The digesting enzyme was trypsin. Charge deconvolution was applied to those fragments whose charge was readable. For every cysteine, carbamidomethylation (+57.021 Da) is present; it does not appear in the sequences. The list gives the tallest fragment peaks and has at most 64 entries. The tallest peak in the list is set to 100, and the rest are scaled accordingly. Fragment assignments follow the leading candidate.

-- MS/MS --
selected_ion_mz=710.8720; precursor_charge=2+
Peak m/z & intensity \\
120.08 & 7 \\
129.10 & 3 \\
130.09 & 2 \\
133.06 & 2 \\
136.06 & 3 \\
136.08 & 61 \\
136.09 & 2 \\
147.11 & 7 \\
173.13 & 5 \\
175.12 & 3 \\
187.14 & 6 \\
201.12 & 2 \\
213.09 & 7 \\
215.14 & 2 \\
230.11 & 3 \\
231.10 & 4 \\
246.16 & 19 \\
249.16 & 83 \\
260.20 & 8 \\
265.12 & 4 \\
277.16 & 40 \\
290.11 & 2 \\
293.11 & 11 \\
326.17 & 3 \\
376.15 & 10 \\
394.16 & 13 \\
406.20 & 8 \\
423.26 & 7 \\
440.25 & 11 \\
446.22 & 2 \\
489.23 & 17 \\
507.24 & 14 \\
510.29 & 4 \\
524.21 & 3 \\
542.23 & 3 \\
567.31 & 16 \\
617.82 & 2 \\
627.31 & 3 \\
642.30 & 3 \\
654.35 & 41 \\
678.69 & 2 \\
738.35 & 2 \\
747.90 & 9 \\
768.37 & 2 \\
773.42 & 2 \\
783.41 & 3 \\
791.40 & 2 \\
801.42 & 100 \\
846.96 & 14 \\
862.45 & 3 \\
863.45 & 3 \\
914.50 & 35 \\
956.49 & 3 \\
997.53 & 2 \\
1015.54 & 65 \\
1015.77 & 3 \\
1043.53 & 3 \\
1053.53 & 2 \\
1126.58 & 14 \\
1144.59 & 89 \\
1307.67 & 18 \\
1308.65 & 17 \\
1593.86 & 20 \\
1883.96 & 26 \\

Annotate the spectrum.
m/z 120.08: immonium F
m/z 129.10: y1-H2O+
m/z 130.09: y1-NH3+
m/z 136.08: immonium Y
m/z 147.11: y1+
m/z 187.14: int TI-CO
m/z 213.09: int ET-H2O
m/z 215.14: int TI
m/z 231.10: int ET
m/z 249.16: a2+
m/z 260.20: y2+
m/z 265.12: int YE-CO
m/z 277.16: b2+
m/z 293.11: int YE
m/z 376.15: int YET-H2O
m/z 394.16: int YET
m/z 406.20: b3+
m/z 423.26: y3+
m/z 489.23: b4-H2O+
m/z 507.24: b4+
m/z 510.29: y4+
m/z 567.31: y5+
m/z 654.35: y6+
m/z 801.42: y7+
m/z 914.50: y8+
m/z 997.53: y9-H2O+
m/z 1015.54: y9+
m/z 1126.58: y10-H2O+
m/z 1144.59: y10+

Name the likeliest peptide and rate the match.
IYETIFSGSYLK
Confidence in the match: 99%